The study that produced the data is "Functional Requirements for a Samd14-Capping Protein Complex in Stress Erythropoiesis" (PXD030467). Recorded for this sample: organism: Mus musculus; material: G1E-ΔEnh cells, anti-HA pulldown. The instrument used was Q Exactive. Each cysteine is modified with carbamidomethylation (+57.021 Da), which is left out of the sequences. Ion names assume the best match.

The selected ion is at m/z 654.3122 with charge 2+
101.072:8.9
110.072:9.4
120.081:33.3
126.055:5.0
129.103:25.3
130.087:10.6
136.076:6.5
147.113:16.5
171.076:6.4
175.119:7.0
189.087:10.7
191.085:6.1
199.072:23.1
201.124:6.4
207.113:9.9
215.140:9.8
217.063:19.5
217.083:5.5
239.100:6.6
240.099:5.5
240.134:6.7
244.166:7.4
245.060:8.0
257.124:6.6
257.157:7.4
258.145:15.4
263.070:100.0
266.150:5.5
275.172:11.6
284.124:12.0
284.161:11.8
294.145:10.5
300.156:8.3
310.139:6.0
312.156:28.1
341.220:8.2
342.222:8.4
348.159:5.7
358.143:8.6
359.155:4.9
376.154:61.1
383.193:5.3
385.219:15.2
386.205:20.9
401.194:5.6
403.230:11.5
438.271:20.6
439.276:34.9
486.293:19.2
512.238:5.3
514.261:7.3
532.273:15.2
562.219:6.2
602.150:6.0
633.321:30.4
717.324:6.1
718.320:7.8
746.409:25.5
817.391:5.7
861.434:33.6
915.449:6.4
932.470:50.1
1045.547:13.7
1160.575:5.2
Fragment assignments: 263.070 -> b2+, 376.154 -> b3+, 932.470 -> y8+, 861.434 -> y7+, 633.321 -> y5+, 312.156 -> b3-CH4SO+, 746.409 -> y6+, 129.103 -> y1-H2O+, 199.072 -> b2-CH4SO+, 386.205 -> y3-NH3+, 147.113 -> y1+, 258.145 -> y2-NH3+, 532.273 -> y4+, 385.219 -> y3-H2O+, 1045.547 -> y9+, 275.172 -> y2+, 403.230 -> y3+, 130.087 -> y1-NH3+, 215.140 -> LT internal, 101.072 -> imm(Q), 358.143 -> b3-H2O+, 300.156 -> DLA internal, 245.060 -> b2-H2O+, 257.157 -> y2-H2O+, 514.261 -> y4-H2O+, 257.124 -> QQ internal, 915.449 -> y8-NH3+, 562.219 -> b5+, 348.159 -> a3+, 383.193 -> b4-CH4SO+, 1160.575 -> y10+, 359.155 -> TEQ internal
Leading candidate: M[+15.9949]DLADLTEQQK
Posterior probability: 99%
Modifications: oxidation on M1 | Molecular formula: C53H90N14O22S | Cleavages seen: 10 of 10 | Observed mass: 1306.610 Da | Residues whose order the peaks leave open: none